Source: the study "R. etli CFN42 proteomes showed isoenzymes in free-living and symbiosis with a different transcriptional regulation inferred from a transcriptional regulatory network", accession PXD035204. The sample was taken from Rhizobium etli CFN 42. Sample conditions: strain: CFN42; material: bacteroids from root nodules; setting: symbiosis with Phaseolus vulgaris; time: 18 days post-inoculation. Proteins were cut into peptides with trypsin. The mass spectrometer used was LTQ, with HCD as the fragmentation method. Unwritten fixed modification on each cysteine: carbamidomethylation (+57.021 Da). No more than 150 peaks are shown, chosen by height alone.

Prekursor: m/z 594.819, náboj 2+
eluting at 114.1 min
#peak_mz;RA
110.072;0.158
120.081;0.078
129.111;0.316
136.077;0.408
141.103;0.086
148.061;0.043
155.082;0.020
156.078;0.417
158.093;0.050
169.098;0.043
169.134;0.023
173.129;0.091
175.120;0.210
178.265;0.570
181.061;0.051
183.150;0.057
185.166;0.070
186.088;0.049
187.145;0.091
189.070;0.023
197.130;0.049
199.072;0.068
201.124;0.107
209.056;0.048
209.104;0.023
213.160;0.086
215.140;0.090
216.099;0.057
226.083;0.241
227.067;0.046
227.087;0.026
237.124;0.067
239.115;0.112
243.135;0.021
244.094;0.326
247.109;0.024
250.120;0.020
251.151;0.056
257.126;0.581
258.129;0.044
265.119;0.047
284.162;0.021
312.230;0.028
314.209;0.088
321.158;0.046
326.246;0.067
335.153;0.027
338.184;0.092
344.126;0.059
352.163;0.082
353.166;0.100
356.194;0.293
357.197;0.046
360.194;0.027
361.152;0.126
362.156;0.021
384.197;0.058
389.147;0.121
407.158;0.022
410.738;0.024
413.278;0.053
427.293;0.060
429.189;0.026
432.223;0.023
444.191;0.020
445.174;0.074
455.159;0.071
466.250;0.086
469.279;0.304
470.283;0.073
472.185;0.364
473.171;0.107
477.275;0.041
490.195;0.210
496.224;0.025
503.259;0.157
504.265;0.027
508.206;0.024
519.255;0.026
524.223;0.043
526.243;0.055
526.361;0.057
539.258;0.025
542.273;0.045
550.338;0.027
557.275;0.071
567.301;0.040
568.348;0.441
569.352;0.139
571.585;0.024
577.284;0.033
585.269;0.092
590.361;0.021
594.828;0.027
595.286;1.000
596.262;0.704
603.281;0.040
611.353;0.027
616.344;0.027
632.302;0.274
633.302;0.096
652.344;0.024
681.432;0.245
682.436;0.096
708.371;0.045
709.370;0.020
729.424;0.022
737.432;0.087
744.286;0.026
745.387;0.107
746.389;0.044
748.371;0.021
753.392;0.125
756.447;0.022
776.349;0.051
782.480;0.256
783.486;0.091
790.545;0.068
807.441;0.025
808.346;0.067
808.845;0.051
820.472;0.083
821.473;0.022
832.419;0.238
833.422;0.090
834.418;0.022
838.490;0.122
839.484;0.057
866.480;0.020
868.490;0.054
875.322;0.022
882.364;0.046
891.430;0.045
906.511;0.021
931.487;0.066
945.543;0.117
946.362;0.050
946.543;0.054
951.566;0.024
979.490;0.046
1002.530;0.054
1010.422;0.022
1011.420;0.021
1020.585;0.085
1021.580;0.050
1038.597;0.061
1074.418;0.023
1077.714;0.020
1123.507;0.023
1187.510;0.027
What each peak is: 156.078 is y_1 +H | 257.126 is y_2 +T | 356.194 is y_3 +V | 469.279 is y_4 +I | 568.348 is y_5 +V | 681.432 is y_6 +I | 782.480 is y_7 +T | 945.543 is y_8 +Y | 244.094 is b_2 +EN | 407.158 is b_3 +Y | 508.206 is b_4 +T | 239.115 is y_2-18 | 338.184 is y_3-18 | 550.338 is y_5-18 | 226.083 is b_2-18 | 227.067 is b_2-17 | 389.147 is b_3-18 | 490.195 is b_4-18 | 603.281 is b_5-18 | 216.099 is a_2 | 173.129 is internal VT-28 | 185.166 is internal IV-28 | 187.145 is internal TI-28 | 197.130 is internal TI-18 | 201.124 is internal VT | 213.160 is internal IV | 215.140 is internal TI | 237.124 is internal YT-28 | 247.109 is internal YT-18 | 265.119 is internal YT | 312.230 is internal VIV | 314.209 is internal TIV | 326.246 is internal IVI | 413.278 is internal VIVT | 427.293 is internal TIVI | 477.275 is internal YTIV | 110.072 is H immonium | 136.077 is Y immonium | 227.087 is b_2-18+i | 258.129 is y_2+i | 357.197 is y_3+i | 470.283 is y_4+i | 569.352 is y_5+i | 682.436 is y_6+i | 783.486 is y_7+i | 946.543 is y_8+i
Hits:
1. ENYTIVIVTH | very strong
PTMs: none
Elemental formula: C54H85N13O17
Theoretical neutral mass: 1187.6186 Da
Backbone bonds with an ion: 8 of 9
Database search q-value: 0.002
Protein: Phosphate import ATP-binding protein PstB (pstB, Q2KCV5)
Protein positions: 215-224
Protein's organism: Rhizobium etli
Measured neutral mass: 1187.623 Da
Termini: one end was not made by the enzyme